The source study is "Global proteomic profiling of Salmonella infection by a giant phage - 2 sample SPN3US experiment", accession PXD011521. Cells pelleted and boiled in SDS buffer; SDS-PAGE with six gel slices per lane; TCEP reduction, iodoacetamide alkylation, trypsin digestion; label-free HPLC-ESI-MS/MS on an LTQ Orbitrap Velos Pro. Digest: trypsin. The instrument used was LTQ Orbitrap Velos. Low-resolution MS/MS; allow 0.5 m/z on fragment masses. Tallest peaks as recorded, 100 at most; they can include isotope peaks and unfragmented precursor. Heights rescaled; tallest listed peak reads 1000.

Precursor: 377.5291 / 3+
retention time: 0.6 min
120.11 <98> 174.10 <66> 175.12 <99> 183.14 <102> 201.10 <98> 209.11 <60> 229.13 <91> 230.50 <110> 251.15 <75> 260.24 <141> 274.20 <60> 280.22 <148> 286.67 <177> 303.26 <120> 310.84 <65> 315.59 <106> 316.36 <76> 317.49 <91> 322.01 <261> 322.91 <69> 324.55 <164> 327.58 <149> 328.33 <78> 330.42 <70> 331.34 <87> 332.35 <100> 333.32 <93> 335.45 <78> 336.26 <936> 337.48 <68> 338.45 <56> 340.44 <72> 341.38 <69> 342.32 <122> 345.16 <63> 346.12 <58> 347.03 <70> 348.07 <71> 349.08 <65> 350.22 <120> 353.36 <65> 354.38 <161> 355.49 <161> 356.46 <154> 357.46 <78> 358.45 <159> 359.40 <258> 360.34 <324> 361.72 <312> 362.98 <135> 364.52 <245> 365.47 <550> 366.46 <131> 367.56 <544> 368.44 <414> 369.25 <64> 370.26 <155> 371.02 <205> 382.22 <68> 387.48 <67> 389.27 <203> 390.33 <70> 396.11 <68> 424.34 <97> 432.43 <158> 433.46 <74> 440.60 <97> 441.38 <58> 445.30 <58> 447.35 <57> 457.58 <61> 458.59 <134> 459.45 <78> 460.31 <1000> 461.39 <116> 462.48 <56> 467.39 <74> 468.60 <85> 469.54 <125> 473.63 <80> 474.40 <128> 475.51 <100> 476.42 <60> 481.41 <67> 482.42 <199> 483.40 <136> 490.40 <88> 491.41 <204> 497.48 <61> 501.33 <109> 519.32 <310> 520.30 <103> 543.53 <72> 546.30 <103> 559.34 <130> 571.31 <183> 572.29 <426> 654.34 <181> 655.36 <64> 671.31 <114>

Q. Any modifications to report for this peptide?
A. No, nothing to report.

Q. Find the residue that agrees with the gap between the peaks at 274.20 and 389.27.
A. A difference of 115.07 is observed; it matches aspartate (D), residue mass 115.03.

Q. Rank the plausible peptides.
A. VDGTQAVADVR
Confidence: 99%

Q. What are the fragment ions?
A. [(175.12, "y1"), (274.20, "y2"), (280.22, "y5^2"), (286.67, "b6^2"), (336.26, "b7^2"), (389.27, "y3"), (390.33, "y3 13C"), (460.31, "y4"), (461.39, "y4 13C"), (501.33, "b5"), (559.34, "y5"), (572.29, "b6"), (671.31, "b7")]

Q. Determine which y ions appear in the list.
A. y1, y2, y3, y4 and y5.

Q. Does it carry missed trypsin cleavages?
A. Missed cleavages: none.

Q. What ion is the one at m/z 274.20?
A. m/z 274.20 represents y2, namely the last 2 residues (VR), charge 1+.

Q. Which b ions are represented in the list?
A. b5, b6 and b7.